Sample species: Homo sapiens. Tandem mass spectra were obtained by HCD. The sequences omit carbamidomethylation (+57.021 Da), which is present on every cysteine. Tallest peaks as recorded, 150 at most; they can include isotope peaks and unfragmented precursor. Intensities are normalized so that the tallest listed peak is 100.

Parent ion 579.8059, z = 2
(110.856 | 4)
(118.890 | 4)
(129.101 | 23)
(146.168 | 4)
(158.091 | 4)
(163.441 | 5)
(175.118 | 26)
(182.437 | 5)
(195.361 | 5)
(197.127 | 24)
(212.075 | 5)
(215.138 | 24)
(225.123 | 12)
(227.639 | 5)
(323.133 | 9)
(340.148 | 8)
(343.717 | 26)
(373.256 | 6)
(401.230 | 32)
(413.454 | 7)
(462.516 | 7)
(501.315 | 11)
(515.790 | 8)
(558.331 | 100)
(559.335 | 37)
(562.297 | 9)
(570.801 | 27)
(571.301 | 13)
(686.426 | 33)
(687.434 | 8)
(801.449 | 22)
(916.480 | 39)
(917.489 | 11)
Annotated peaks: 175.118: y1 | 373.256: y3 | 501.315: y4 | 558.331: y5 | 686.426: y6 | 343.717: y6++ | 801.449: y7 | 401.230: y7++ | 916.480: y8 | 158.091: y1-NH3 | 225.123: b2-H2O | 340.148: b3-H2O | 215.138: a2 | 570.801: parent-H2O++ | 559.335: y5 M+1 | 571.301: parent-H2O++ M+1 | 687.434: y6 M+1 | 917.489: y8 M+1
Interpretation: ELDDKGQVVR (confidence 0.99)
Chemical formula: C48H83N15O18
Calculated mass: 1157.6041 Da
Precursor mass error: -5.9 ppm
Cleavages seen: 7 of 9
Protein match: Gamma-butyrobetaine dioxygenase (BBOX1, O75936)
Location: 279-288
Neutral mass: 1157.597 Da
Residues whose order the peaks leave open: E1-L2